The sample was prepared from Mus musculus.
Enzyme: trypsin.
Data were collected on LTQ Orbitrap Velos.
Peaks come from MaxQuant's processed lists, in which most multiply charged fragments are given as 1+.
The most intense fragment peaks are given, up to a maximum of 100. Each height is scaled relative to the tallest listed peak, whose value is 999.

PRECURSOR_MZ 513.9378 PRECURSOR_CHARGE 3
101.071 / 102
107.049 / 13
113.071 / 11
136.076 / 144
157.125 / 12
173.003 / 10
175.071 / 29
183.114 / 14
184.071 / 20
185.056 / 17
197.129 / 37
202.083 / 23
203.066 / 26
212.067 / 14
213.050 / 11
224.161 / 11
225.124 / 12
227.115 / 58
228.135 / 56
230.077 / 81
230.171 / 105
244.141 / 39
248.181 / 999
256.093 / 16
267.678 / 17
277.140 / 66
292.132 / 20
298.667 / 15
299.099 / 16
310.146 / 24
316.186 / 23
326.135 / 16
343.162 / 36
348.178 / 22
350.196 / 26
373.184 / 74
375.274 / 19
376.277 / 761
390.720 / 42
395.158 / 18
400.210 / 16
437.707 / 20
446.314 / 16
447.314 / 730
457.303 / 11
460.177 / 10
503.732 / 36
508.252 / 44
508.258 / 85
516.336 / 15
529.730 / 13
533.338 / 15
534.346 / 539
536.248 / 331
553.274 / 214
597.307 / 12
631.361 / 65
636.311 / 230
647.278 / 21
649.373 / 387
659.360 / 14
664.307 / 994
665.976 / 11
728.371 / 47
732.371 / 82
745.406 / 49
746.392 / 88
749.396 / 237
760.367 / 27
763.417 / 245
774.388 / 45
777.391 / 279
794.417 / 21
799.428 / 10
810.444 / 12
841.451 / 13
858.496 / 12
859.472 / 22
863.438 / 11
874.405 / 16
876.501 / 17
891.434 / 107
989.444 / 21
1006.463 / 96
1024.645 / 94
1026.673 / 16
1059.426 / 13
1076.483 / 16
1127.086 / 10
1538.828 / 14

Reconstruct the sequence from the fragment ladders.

For the precursor at m/z 513.9378 in charge state 3+, the neutral mass is 1538.792 Da.

Reading the y ions from the C-terminus, with water plus a proton (19.018) as the start:
y1 376.277: +357.259 = K(+229.16)
y2 447.314: +71.037 = A
y3 534.346: +87.032 = S
y4 649.373: +115.027 = D
y5 763.417: +114.044 = N
y6 876.501: +113.084 = L/I
Mass difference, last y ion to MH+: 663.30 = an unassigned stretch

b ladder (N-terminus first), start = proton (1.007):
b2 244.141: +243.134 = possibly R + S
b3 373.184: +129.043 = E
b4 536.248: +163.064 = Y
b5 664.307: +128.059 = Q
b6 777.391: +113.084 = L/I
b7 891.434: +114.043 = N
b8 1006.463: +115.029 = D
From the last b ion to the whole peptide (MH+ - H2O): 515.33 = an unassigned stretch

Result: (243.134 Da)EYQLNDSAK(+229.16), incomplete where a mass is shown. L stands for leucine or isoleucine, which have the same mass.

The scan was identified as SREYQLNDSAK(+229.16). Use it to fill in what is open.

- SR: calculated 243.133, observed 243.134
Total: 1538.789 Da calculated, 1538.792 Da from the precursor.

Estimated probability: 0.99
Fragment ions: 101.071 imm(Q), 136.076 imm(Y), 175.071 internal DS-CO, 185.056 internal DS-H2O, 202.083 internal ND-CO, 203.066 internal DS, 224.161 y2(2+), 227.115 b2-NH3, 228.135 internal LN, 230.077 internal ND, 230.171 tag ion, 244.141 b2, 267.678 y3(2+), 292.132 internal YQ, 316.186 y4-H2O(2+), 343.162 internal LND, 373.184 b3, 376.277 y1, 437.707 b7-NH3(2+), 447.314 y2, 503.732 b8(2+), 508.252 a4, 508.258 parent-NH3(3+), 516.336 y3-H2O, 534.346 y3, 536.248 b4, 631.361 y4-H2O, 636.311 a5, 647.278 b5-NH3, 649.373 y4, 664.307 b5, 745.406 y5-H2O, 746.392 y5-NH3, 749.396 a6, 760.367 b6-NH3, 763.417 y5, 777.391 b6, 858.496 y6-H2O, 859.472 y6-NH3, 863.438 a7, 874.405 b7-NH3, 876.501 y6, 891.434 b7, 989.444 b8-NH3, 1006.463 b8